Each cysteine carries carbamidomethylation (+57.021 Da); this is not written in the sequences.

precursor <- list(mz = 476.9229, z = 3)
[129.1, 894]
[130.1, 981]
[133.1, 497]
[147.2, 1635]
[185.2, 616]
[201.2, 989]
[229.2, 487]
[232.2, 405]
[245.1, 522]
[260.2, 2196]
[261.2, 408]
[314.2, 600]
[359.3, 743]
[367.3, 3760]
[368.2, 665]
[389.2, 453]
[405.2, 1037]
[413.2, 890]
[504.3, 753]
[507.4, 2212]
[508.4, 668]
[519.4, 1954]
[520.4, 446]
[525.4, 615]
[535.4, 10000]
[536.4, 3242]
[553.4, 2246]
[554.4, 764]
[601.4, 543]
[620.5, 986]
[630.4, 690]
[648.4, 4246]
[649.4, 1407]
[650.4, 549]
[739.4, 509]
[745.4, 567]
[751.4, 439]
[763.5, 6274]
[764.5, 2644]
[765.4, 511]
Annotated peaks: 535.4 [b5-18] | 763.5 [y6] | 648.4 [y5] | 367.3 [b3-18] | 536.4 [b5-18 iso1] | 764.5 [y6 iso1] | 553.4 [b5] | 260.2 [y2] | 519.4 [y4] | 147.2 [y1] | 649.4 [y5 iso1] | 201.2 [a2] | 130.1 [y1-17] | 129.1 [y1-18] | 554.4 [b5 iso1] | 359.3 [y3] | 630.4 [y5-18] | 525.4 [a5] | 745.4 [y6-18] | 229.2 [b2] | 520.4 [y4 iso1]
Proposed peptide: EVRPALDECVLK
How sure: secure, 99%
Modified residues: only the fixed ones
Monoisotopic mass: 1427.7443 Da
Matched intensity: 78%
Backbone bonds with an ion: 8 of 11
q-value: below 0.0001
Taxon: Nitrosopumilus maritimus
Observed mass: 1427.747 Da

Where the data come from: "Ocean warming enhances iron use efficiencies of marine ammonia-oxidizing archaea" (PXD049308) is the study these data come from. The sample was sourced from Nitrosopumilus maritimus SCM1. Sample conditions: strain: SCM1; material: whole cells; medium: trace metal clean medium with 1 mM ammonia. Digested with trypsin. Acquisition instrument: Orbitrap Fusion. The fragment scans are low resolution (about ±0.5 m/z).